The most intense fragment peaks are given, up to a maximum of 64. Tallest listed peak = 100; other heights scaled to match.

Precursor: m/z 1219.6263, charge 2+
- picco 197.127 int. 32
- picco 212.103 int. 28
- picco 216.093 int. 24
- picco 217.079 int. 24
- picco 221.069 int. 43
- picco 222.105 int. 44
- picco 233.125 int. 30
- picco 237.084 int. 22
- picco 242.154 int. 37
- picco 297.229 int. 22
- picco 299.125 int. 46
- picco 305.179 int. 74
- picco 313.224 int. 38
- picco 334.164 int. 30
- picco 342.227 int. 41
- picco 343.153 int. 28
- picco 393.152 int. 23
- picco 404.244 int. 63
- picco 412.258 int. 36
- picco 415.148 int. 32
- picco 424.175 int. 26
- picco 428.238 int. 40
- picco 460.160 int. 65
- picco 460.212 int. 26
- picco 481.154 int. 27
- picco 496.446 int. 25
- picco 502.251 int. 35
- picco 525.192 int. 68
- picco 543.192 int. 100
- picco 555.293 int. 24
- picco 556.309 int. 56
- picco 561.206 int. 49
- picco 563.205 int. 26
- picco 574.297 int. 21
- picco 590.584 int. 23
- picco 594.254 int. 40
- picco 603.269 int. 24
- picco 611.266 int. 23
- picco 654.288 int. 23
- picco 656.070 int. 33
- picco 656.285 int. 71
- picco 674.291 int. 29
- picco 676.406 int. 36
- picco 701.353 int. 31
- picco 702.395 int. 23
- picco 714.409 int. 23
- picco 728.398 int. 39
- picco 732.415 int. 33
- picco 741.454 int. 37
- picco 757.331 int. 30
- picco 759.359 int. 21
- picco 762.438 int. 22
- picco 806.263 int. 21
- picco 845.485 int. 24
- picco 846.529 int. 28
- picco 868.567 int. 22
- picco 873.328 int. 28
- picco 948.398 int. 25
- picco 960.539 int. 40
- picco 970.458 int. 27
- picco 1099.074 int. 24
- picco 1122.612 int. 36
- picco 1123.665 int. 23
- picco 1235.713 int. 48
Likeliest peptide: EDTNTITDLSILYGGIGATVVSAK - 0.90
Chemical formula: C106H176N26O39
Calculated mass: 2437.2588 Da
Mass error: -8.5 ppm
Share of listed intensity explained: 29%
Cleavages seen: 8 of 23
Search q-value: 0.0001
Measured neutral mass: 2437.238 Da
Assignments:
- picco 197.127 int. 32 <unknown>
- picco 212.103 int. 28 <unknown>
- picco 216.093 int. 24 <unknown>
- picco 217.079 int. 24 <a2>
- picco 221.069 int. 43 <unknown>
- picco 222.105 int. 44 <unknown>
- picco 233.125 int. 30 <unknown>
- picco 237.084 int. 22 <unknown>
- picco 242.154 int. 37 <unknown>
- picco 297.229 int. 22 <unknown>
- picco 299.125 int. 46 <unknown>
- picco 305.179 int. 74 <y3>
- picco 313.224 int. 38 <unknown>
- picco 334.164 int. 30 <unknown>
- picco 342.227 int. 41 <unknown>
- picco 343.153 int. 28 <unknown>
- picco 393.152 int. 23 <unknown>
- picco 404.244 int. 63 <y4>
- picco 412.258 int. 36 <unknown>
- picco 415.148 int. 32 <unknown>
- picco 424.175 int. 26 <unknown>
- picco 428.238 int. 40 <unknown>
- picco 460.160 int. 65 <b4>
- picco 460.212 int. 26 <unknown>
- picco 481.154 int. 27 <unknown>
- picco 496.446 int. 25 <unknown>
- picco 502.251 int. 35 <unknown>
- picco 525.192 int. 68 <unknown>
- picco 543.192 int. 100 <b5-H2O>
- picco 555.293 int. 24 <unknown>
- picco 556.309 int. 56 <unknown>
- picco 561.206 int. 49 <b5>
- picco 563.205 int. 26 <unknown>
- picco 574.297 int. 21 <unknown>
- picco 590.584 int. 23 <unknown>
- picco 594.254 int. 40 <unknown>
- picco 603.269 int. 24 <unknown>
- picco 611.266 int. 23 <unknown>
- picco 654.288 int. 23 <unknown>
- picco 656.070 int. 33 <unknown>
- picco 656.285 int. 71 <b6-H2O>
- picco 674.291 int. 29 <b6>
- picco 676.406 int. 36 <unknown>
- picco 701.353 int. 31 <unknown>
- picco 702.395 int. 23 <unknown>
- picco 714.409 int. 23 <y8-H2O>
- picco 728.398 int. 39 <unknown>
- picco 732.415 int. 33 <y8>
- picco 741.454 int. 37 <unknown>
- picco 757.331 int. 30 <b7-H2O>
- picco 759.359 int. 21 <unknown>
- picco 762.438 int. 22 <unknown>
- picco 806.263 int. 21 <unknown>
- picco 845.485 int. 24 <y9>
- picco 846.529 int. 28 <unknown>
- picco 868.567 int. 22 <unknown>
- picco 873.328 int. 28 <b8-NH3>
- picco 948.398 int. 25 <unknown>
- picco 960.539 int. 40 <unknown>
- picco 970.458 int. 27 <unknown>
- picco 1099.074 int. 24 <unknown>
- picco 1122.612 int. 36 <y12>
- picco 1123.665 int. 23 <unknown>
- picco 1235.713 int. 48 <unknown>

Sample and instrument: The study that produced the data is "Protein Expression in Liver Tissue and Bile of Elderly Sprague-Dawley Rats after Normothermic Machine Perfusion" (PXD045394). Species sampled: Rattus norvegicus. Liver tissue homogenized and lyophilized; bile after 6 h perfusion; FASP digestion and desalting; nanoHPLC (UltiMate 3000) coupled to ESI-QTOF Impact II; ProteinScape label-free quantification, emPAI for bile. The sample: strain: Sprague-Dawley; material: liver tissue. Proteins were subjected to digestion with trypsin. These spectra were measured on impact II.